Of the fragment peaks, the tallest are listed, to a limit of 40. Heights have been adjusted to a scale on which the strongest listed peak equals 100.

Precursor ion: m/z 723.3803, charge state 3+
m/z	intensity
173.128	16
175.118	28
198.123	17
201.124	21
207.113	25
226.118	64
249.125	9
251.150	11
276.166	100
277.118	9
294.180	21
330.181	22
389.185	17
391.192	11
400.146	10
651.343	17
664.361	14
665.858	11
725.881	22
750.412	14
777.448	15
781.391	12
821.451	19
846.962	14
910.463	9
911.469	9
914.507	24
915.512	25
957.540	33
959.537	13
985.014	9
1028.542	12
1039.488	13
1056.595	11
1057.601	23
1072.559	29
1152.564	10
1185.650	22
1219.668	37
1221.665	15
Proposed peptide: LSFEAGIHQLGGHAVFLN[Deamidated]TR (0.99)
Modified residues: deamidation on N18; Calculated monoisotopic mass: 2167.1174 Da; Error: +0.8 ppm; Intensity explained: 39%; Taxon: Cupriavidus metallidurans
Marked peaks:
173.128	16	a2
175.118	28	y1
198.123	17	unassigned
201.124	21	b2
207.113	25	unassigned
226.118	64	unassigned
249.125	9	unassigned
251.150	11	unassigned
276.166	100	y2
277.118	9	unassigned
294.180	21	unassigned
330.181	22	b3-H2O
389.185	17	unassigned
391.192	11	y3
400.146	10	unassigned
651.343	17	y5
664.361	14	unassigned
665.858	11	unassigned
725.881	22	y13++
750.412	14	y6
777.448	15	unassigned
781.391	12	unassigned
821.451	19	y7
846.962	14	unassigned
910.463	9	unassigned
911.469	9	unassigned
914.507	24	unassigned
915.512	25	unassigned
957.540	33	unassigned
959.537	13	unassigned
985.014	9	unassigned
1028.542	12	unassigned
1039.488	13	unassigned
1056.595	11	unassigned
1057.601	23	unassigned
1072.559	29	y10
1152.564	10	unassigned
1185.650	22	y11
1219.668	37	unassigned
1221.665	15	unassigned

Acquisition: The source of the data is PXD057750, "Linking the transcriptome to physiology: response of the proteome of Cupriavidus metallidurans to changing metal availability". Biological source: Cupriavidus metallidurans CH34. Sample conditions: medium: Tris-buffered mineral salt medium with sodium gluconate. Digestion of the proteins employed trypsin. Acquired on Orbitrap Exploris 480 with HCD.